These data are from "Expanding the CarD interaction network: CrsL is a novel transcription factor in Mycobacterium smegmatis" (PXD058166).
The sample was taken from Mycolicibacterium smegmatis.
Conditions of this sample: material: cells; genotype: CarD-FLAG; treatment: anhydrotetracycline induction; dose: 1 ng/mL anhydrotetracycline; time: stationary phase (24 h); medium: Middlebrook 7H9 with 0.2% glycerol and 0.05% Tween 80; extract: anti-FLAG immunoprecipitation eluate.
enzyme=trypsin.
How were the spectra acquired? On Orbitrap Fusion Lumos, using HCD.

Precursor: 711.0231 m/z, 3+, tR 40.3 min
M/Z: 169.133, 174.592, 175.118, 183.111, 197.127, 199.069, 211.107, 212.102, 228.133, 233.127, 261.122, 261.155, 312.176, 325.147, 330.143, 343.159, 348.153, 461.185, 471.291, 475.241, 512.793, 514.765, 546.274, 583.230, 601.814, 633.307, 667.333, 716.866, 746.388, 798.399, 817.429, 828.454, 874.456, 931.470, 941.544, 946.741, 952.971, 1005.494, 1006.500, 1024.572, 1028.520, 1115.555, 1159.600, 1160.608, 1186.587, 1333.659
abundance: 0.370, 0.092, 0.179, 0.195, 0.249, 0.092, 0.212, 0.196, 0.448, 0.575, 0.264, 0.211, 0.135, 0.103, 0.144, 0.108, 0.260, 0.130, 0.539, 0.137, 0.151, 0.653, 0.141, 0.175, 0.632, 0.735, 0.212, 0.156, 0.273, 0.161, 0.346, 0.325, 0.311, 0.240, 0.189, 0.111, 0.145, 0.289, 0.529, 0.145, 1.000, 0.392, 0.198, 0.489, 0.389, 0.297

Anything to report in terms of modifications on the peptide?
No, there is none to report.

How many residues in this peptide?
The peptide is 20 residues long.

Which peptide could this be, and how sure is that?
LNEGGEVVFASPNAISAYHR 99%

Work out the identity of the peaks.
y1: 175.118
b2-NH3: 211.107
int(PN): 212.102
b2: 228.133
y2: 312.176
int(GGEV): 343.159
y3: 475.241
y9²⁺: 514.765
y4: 546.274
b6-NH3: 583.230
y5: 633.307
y12²⁺: 667.333
y13²⁺: 716.866
y6: 746.388
b8: 798.399
y7: 817.429
y8: 931.470
y9: 1028.520
y10: 1115.555
y11: 1186.587
y12: 1333.659

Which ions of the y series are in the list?
y1, y2, y3, y4, y5, y6, y7, y8, y9, y10, y11, y12 and y13.

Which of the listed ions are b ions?
b2 and b8.

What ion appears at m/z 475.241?
The peak at m/z 475.241 belongs to y3, i.e. the last 3 residues (YHR), charge 1+.